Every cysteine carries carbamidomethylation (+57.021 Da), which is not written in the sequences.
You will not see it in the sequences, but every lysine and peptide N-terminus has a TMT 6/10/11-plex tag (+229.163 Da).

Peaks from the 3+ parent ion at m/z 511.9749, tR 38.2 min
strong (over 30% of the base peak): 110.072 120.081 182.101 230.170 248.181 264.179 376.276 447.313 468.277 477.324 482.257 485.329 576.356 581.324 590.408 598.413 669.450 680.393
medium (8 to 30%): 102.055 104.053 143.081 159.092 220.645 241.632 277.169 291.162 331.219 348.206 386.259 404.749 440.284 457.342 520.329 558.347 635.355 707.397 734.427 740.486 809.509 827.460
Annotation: 376.276 = y1, 447.313 = y2, 576.356 = y3, 707.397 = y4, 386.259 = b2, 485.329 = b3, 598.413 = b4, 669.450 = b5, 740.486 = b6, 558.347 = y3-18, 809.509 = b7-18, 102.055 = imm. E, 104.053 = imm. M, 230.170 = tag ion
Call: VGVLAASMEAK (prob. 99%)
PTMs: only the fixed ones
Formula: C62[13C]8H122N14[15N]2O19S
Monoisotopic mass: 1532.9002 Da
Backbone bonds with an ion: 9 of 10
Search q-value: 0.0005
Observed mass: 1532.903 Da
Residues the ladder does not order: V1-G2
Probably mixed in: HDVVFLITK/3 at m/z 510.65, with 477.324 = y2, 482.257 = b2, 581.324 = b3, 590.408 = y3, 680.393 = b4, 827.460 = b5

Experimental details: Source species: Homo sapiens. Sample details: run type: fraction series; material: synovial tissue; mixed groups: rheumatoid arthritis pools and osteoarthritis pools; extract: high pH reversed-phase peptide fraction. Peptides were generated by digestion with trypsin. Spectra from Q Exactive, fragmentation method HCD.